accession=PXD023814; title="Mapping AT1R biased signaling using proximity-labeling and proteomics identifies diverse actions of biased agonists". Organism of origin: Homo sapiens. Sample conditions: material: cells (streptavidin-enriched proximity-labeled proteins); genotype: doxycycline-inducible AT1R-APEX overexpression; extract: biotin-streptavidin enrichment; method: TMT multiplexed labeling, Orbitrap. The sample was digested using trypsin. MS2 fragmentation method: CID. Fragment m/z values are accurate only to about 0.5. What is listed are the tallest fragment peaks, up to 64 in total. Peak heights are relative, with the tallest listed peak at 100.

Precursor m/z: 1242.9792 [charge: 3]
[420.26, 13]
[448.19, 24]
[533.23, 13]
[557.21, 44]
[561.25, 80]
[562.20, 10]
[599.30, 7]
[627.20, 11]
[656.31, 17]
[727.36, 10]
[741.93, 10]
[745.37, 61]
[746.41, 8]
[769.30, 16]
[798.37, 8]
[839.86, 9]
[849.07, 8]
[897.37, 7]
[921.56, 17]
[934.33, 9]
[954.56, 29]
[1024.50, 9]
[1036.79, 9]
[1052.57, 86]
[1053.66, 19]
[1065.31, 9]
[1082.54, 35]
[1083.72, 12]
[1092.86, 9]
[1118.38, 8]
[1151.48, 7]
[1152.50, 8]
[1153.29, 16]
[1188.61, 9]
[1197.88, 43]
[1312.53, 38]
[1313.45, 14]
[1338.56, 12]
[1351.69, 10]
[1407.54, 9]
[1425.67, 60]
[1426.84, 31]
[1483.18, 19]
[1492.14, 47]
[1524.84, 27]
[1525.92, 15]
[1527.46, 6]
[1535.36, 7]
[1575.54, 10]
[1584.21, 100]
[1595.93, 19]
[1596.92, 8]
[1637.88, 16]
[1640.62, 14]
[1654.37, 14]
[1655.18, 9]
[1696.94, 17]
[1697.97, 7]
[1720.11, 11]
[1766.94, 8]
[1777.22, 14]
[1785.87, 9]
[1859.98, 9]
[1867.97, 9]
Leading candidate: [TMT6plex]-AFLPSPPLPSDMLTYTELVLDDQGQLVHMNR (prob. 99%)
Modifications: a TMT 6/10/11-plex tag on the N-terminus
Formula: C164[13C]4H265N40[15N]O50S2
Calculated mass: 3725.9000 Da
Precursor mass error: +4.2 ppm
Explained intensity: 88%
Bonds covered: 25 of 30
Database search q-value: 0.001
Source protein: Acetyl-CoA carboxylase 1 (ACACA, Q13085)
Neutral mass: 3725.916 Da
Specificity: one end was not made by the enzyme
What each peak is: 420.26 is y3 or a2 | 448.19 is b2 | 557.21 is y4 | 561.25 is b3 | 562.20 is b3 iso1 | 599.30 is y10++ | 656.31 is y5 | 727.36 is b5-H2O | 741.93 is b12++ | 745.37 is b5 | 746.41 is b5 iso1 | 769.30 is y6 | 798.37 is b13++ | 849.07 is b14++ | 897.37 is y7 | 921.56 is b7-H2O or b15-H2O++ | 934.33 is y16++ | 954.56 is y8 | 1036.79 is b17-H2O++ | 1052.57 is b8 | 1053.66 is b8 iso1 | 1082.54 is y9 | 1083.72 is y9 iso1 | 1151.48 is b19++ | 1188.61 is y20++ | 1197.88 is y10 | 1312.53 is y11 | 1313.45 is y11 iso1 | 1338.56 is y23++ | 1351.69 is b11 | 1425.67 is y12 | 1426.84 is y12 iso1 | 1492.14 is y26++ | 1524.84 is y13 | 1525.92 is y13 iso1 | 1527.46 is b26-H2O++ | 1535.36 is y27++ | 1584.21 is y28++ | 1595.93 is b13 | 1596.92 is b13 iso1 | 1637.88 is y14 | 1640.62 is y29++ | 1654.37 is b28++ | 1696.94 is b14 | 1697.97 is b14 iso1 | 1720.11 is b29++ | 1766.94 is y15 | 1777.22 is b30++ | 1859.98 is b15 | 1867.97 is y16